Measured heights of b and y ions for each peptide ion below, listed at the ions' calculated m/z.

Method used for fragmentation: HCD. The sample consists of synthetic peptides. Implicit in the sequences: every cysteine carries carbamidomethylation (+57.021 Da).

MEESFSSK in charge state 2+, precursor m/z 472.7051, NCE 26
    147.1128 → 6 <y1>
    234.1448 → 6 <y2>
    261.0904 → 44 <b2>
    321.1768 → 11 <y3>
    390.1329 → 5 <b3>
    468.2453 → 6 <y4>
    555.2773 → 25 <y5>
    684.3199 → 100 <y6>
    813.3625 → 77 <y7>

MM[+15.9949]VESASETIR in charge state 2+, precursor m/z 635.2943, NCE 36
    175.1190 → 19 <y1>
    279.0832 → 57 <b2>
    288.2030 → 3 <y2>
    378.1516 → 11 <b3>
    389.2507 → 12 <y3>
    518.2933 → 4 <y4>
    605.3253 → 15 <y5>
    676.3624 → 20 <y6>
    763.3945 → 62 <y7>
    892.4371 → 71 <y8>
    991.5055 → 100 <y9>
    1138.5409 → 2 <y10>

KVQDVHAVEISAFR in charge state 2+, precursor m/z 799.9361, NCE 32
    175.1190 → 19 <y1>
    228.1707 → 6 <b2>
    356.2292 → 9 <b3>
    471.2562 → 21 <b4>
    480.2565 → 13 <y4>
    515.2775 → 15 <y9^2+>
    564.8116 → 6 <y10^2+>
    570.3246 → 17 <b5>
    593.3406 → 17 <y5>
    622.3251 → 6 <y11^2+>
    686.3544 → 15 <y12^2+>
    707.3835 → 9 <b6>
    722.3832 → 19 <y6>
    735.8886 → 23 <y13^2+>
    778.4206 → 9 <b7>
    821.4516 → 40 <y7>
    877.4890 → 9 <b8>
    892.4887 → 64 <y8>
    1006.5316 → 8 <b9>
    1029.5476 → 100 <y9>
    1119.6157 → 6 <b10>
    1128.6160 → 28 <y10>
    1243.6429 → 25 <y11>
    1371.7015 → 15 <y12>

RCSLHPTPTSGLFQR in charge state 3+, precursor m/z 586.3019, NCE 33
    175.1190 → 7 <y1>
    303.1775 → 1 <y2>
    327.6606 → 33 <b5^2+>
    376.1870 → 5 <b6^2+>
    426.7109 → 28 <b7^2+>
    450.2459 → 4 <y3>
    453.2456 → 33 <y8^2+>
    503.7694 → 3 <y9^2+>
    517.2551 → 29 <b4>
    552.2958 → 5 <y10^2+>
    563.3300 → 2 <y4>
    597.7878 → 2 <b11^2+>
    620.3515 → 7 <y5>
    654.3140 → 100 <b5>
    707.3835 → 18 <y6>
    808.4312 → 17 <y7>
    852.4145 → 3 <b7>
    905.4839 → 91 <y8>
    1006.5316 → 6 <y9>
    1103.5844 → 8 <y10>

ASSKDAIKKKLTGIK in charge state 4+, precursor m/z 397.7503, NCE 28
    147.1128 → 21 <y1>
    159.0764 → 14 <b2>
    209.6366 → 2 <y4^2+>
    260.1969 → 2 <y2>
    266.1787 → 1 <y5^2+>
    305.8832 → 2 <y8^3+>
    317.2183 → 8 <y3>
    330.2262 → 2 <y6^2+>
    343.5779 → 2 <y9^3+>
    353.2170 → 2 <b10^3+>
    367.2569 → 22 <y10^3+>
    374.2034 → 1 <b4>
    390.9117 → 5 <b11^3+>
    394.2737 → 12 <y7^2+>
    405.5992 → 2 <y11^3+>
    418.2660 → 14 <y4>
    424.5942 → 2 <b12^3+>
    448.2975 → 15 <y12^3+>
    458.3211 → 19 <y8^2+>
    477.3082 → 62 <y13^3+>
    481.2961 → 6 <b14^3+>
    489.2303 → 11 <b5>
    506.3189 → 100 <y14^3+>
    514.8632 → 4 <y9^2+>
    529.3218 → 2 <b10^2+>
    531.3501 → 7 <y5>
    550.3817 → 7 <y10^2+>
    560.2675 → 5 <b6>
    585.8639 → 2 <b11^2+>
    607.8952 → 23 <y11^2+>
    659.4450 → 8 <y6>
    664.8984 → 1 <b13^2+>
    671.9427 → 7 <y12^2+>
    715.4587 → 2 <y13^2+>
    787.5400 → 5 <y7>

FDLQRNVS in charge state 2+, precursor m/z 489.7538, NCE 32
    106.0499 → 10 <y1>
    205.1183 → 6 <y2>
    263.1026 → 62 <b2>
    330.6768 → 5 <b5^2+>
    387.6983 → 11 <b6^2+>
    475.2623 → 20 <y4>
    603.3209 → 61 <y5>
    660.3464 → 11 <b5>
    716.4050 → 100 <y6>
    774.3893 → 54 <b6>
    831.4319 → 76 <y7>